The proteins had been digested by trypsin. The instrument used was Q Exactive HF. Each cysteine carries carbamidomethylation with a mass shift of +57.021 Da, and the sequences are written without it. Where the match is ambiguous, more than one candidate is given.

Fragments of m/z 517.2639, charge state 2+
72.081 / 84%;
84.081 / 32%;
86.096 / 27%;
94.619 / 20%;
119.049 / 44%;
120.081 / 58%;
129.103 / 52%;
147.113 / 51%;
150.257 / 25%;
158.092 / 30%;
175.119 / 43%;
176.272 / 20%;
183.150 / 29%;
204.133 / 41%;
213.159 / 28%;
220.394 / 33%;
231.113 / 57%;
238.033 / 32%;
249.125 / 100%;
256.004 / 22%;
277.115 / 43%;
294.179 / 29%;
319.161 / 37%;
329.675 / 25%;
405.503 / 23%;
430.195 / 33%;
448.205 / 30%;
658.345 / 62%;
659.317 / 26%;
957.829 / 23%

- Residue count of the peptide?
  Peptide length = 9 residues.

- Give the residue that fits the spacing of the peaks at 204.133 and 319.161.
  The two peaks differ by 115.028; this matches aspartate (D), residue mass 115.027.

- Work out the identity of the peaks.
  147.113 -> y1 +K; 204.133 -> y2 +G; 319.161 -> y3 +D; 448.205 -> y4 +E; 658.345 -> y6 +PI; 329.675 -> y6 2+; 277.115 -> b2 +EF; 129.103 -> y1-H2O; 430.195 -> y4-H2O; 249.125 -> a2; 72.081 -> Imm-V; 84.081 -> Imm-K-NH3; 86.096 -> Imm-L/I; 120.081 -> Imm-F

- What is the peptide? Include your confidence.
  EFVPIEDGK - near certain, 99%